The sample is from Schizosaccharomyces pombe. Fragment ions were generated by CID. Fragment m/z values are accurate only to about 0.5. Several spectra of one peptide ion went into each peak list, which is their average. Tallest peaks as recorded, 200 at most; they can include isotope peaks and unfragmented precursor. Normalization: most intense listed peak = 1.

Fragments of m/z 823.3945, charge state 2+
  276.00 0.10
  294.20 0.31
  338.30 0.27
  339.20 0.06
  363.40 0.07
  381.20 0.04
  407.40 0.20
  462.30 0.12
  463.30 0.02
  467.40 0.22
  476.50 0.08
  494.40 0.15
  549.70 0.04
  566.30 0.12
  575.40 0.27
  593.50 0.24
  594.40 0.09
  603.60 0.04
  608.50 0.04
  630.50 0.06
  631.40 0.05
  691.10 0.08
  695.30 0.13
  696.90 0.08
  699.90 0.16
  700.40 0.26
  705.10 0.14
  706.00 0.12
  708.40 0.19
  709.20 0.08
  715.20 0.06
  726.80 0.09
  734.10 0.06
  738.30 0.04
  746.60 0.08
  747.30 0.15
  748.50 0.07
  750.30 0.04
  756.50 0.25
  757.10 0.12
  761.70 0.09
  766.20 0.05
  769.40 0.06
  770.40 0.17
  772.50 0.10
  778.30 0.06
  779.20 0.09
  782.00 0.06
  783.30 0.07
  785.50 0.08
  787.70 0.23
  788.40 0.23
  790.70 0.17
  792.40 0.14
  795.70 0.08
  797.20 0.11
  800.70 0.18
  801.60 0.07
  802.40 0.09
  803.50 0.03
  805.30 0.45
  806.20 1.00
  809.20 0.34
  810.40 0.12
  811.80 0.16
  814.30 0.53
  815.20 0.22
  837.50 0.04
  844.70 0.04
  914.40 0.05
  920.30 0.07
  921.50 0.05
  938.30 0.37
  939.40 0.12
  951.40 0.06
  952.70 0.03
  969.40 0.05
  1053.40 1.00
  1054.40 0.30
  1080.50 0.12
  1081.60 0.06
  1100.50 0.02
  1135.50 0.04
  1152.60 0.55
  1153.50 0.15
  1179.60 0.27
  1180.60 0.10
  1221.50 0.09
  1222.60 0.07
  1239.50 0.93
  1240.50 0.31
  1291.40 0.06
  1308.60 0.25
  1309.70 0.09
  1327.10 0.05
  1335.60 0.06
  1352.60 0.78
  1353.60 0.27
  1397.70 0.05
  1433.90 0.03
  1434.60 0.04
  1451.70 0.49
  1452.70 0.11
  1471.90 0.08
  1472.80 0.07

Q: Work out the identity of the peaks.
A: 294.20 (b3), 338.30 (y2), 494.40 (b5), 566.30 (y4), 575.40 (b6-H2O), 695.30 (y5), 708.40 (b7), 792.40 (y6-NH3), 809.20 (y6), 814.30 (precursor-H2O²⁺), 837.50 (b8), 938.30 (y7), 939.40 (y7 isotope), 951.40 (b9), 1053.40 (y8), 1054.40 (y8 isotope), 1080.50 (b10), 1081.60 (b10 isotope), 1135.50 (y9-NH3), 1152.60 (y9), 1153.50 (y9 isotope), 1179.60 (b11), 1180.60 (b11 isotope), 1221.50 (y10-H2O), 1239.50 (y10), 1240.50 (y10 isotope), 1308.60 (b12), 1309.70 (b12 isotope), 1335.60 (y11-NH3), 1352.60 (y11), 1353.60 (y11 isotope), 1434.60 (y12-NH3), 1451.70 (y12), 1452.70 (y12 isotope)

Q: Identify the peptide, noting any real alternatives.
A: GHVLSVDENEVEYR
How sure: high, 99%

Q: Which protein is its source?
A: Putative oxidoreductase C1F5.03c (SPAC1F5.03c, Q10058), residues 162 to 175.

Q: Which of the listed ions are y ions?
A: y2, y4, y5, y6, y7, y8, y9, y10, y11 and y12.

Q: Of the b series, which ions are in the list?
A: b3, b5, b7, b8, b9, b10, b11 and b12.

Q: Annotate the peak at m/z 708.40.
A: m/z 708.40 is identified as b7, representing the first 7 residues (GHVLSVD), charge 1+.